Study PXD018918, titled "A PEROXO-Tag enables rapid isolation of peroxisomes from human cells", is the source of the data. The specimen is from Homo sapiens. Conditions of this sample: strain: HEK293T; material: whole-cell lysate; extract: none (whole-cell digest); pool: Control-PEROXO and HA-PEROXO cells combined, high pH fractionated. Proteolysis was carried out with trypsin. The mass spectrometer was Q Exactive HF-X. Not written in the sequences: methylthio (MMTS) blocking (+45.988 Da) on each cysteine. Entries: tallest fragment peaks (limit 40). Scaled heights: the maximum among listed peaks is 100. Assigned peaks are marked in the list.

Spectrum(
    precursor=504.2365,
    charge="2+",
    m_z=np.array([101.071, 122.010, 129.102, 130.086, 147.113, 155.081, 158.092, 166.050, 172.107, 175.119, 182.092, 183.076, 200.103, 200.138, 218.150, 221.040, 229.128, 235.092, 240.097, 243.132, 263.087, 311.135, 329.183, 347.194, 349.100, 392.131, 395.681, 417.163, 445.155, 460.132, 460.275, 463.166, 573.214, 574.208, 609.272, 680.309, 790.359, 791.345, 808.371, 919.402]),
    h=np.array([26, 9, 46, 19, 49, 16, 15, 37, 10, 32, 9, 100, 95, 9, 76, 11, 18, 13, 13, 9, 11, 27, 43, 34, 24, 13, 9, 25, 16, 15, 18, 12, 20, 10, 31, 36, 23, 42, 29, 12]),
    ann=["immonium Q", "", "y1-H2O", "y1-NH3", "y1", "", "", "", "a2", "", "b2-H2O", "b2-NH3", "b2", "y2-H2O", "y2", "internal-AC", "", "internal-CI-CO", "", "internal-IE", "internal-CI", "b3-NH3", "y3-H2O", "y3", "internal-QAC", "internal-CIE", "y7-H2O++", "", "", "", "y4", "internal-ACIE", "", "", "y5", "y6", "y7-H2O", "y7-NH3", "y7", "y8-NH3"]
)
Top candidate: AQQACIEAK
Probability correct: 99%
Alternative assignments: n/a
Mods: only the fixed ones | Chemical formula: C40H70N12O14S2 | Precursor error: +0.9 ppm | Cleavages seen: 7 of 8 | Protein: E3 ubiquitin-protein ligase CHIP (STUB1, Q9UNE7) | Measured neutral mass: 1006.458 Da | Stretches of unproven order: A1-Q2